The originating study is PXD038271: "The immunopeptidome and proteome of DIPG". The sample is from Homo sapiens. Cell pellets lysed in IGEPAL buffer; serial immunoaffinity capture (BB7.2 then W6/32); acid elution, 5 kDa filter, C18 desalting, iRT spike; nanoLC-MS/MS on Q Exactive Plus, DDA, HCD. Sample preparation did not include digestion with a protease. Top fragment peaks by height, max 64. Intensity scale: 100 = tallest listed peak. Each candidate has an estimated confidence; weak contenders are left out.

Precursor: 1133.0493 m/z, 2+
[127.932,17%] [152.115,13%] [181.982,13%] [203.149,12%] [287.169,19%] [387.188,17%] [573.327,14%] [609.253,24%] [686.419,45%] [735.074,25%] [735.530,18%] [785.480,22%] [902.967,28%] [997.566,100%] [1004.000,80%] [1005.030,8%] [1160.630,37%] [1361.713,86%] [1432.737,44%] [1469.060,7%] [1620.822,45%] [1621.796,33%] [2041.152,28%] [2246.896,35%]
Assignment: EEPSTTSTASNYPDVLTRPSL, 90%
Chemical formula: C96H153N25O38
Calculated mass: 2264.0808 Da
Share of listed intensity explained: 67%
Backbone bonds with an ion: 9 of 20
Source protein: Nuclear pore complex protein Nup153 (NUP153, P49790)
Protein positions: 111-131
Stretches of unproven order: P3-T6, S7-T8, S10-N11, P13-D14, T17-L21
Annotation:
[127.932,17%] [n/a] [152.115,13%] [n/a] [181.982,13%] [n/a] [203.149,12%] [n/a] [287.169,19%] [n/a] [387.188,17%] [internal-PSTT] [573.327,14%] [y(5)] [609.253,24%] [n/a] [686.419,45%] [y(6)] [735.074,25%] [n/a] [735.530,18%] [n/a] [785.480,22%] [y(7)] [902.967,28%] [y(17)-H2O^2] [997.566,100%] [y(9)] [1004.000,80%] [y(19)^2] [1005.030,8%] [n/a] [1160.630,37%] [y(10)] [1361.713,86%] [y(12)] [1432.737,44%] [y(13)] [1469.060,7%] [n/a] [1620.822,45%] [y(15)] [1621.796,33%] [n/a] [2041.152,28%] [n/a] [2246.896,35%] [n/a]